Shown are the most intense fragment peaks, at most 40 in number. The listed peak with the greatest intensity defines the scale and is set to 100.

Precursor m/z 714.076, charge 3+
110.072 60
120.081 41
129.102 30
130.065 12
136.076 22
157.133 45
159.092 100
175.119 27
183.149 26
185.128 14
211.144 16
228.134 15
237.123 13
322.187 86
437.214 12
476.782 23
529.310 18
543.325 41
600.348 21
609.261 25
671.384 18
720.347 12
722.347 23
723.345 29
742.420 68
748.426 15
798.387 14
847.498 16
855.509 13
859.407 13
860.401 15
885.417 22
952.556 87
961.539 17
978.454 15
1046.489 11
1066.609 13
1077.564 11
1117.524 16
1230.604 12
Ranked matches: {"TYKELLVNLNPIAQPLASR": "99%"}
Chemical formula: C97H162N26O28
Monoisotopic mass: 2139.2052 Da
Matched intensity: 34%
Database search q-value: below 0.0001
Species: Mus musculus
Observed mass: 2139.206 Da
Residues the ladder does not order: T1-L6, P15-S18
Peak annotations:
immonium Y	136.076
y1	175.119
a2	237.123
y9++	476.782
y5	543.325
y6	671.384
y7	742.420
b6	748.426
b7	847.498
y8	855.509
y9	952.556
b8	961.539
y10	1066.609
Another precursor seems to contribute: ALWTNDHALAWHLGDDFR, charge 3, m/z 713.35; its peaks: b2 185.128, y2 322.187, y3 437.214, y5 609.261, y6 722.347, y7 859.407

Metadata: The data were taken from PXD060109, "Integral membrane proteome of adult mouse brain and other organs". The analysed material came from Mus musculus. Sample conditions: genotype: wild type; material: spleen; extract: integral membrane fraction (carbonate-extracted); time: adult. Digestion protease: trypsin.